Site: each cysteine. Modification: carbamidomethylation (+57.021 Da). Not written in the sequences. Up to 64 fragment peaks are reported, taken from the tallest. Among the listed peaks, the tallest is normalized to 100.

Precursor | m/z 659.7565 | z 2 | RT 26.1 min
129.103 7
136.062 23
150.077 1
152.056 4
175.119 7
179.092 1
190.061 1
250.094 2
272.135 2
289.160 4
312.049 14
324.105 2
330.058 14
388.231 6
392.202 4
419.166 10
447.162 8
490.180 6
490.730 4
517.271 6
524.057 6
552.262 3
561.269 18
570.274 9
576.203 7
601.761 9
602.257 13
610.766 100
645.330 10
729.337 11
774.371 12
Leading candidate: [-17.0265]-QES[+79.9663]HEQEVNR
Conf.: near certain, 99%
Close rivals: none in contention
Precursor error: -0.2 ppm
Matched intensity: 51%
Bonds covered: 6 of 9
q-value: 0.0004
Source protein: Apolipoprotein B receptor (APOBR, Q0VD83)
Protein positions: 160-169
Stretches of unproven order: Q1-H4
Peak identities:
175.119,y1
272.135,y2-NH3
289.160,y2
388.231,y3
447.162,b4-H3PO4
490.730,y8-H3PO4^2+
517.271,y4
576.203,b5-H3PO4
610.766,precursor-H3PO4^2+
645.330,y5
774.371,y6

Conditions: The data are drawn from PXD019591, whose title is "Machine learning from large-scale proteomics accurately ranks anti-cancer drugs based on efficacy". Material from Homo sapiens was analysed. Protein digestion was performed with trypsin. Analysis was carried out on Q Exactive Plus.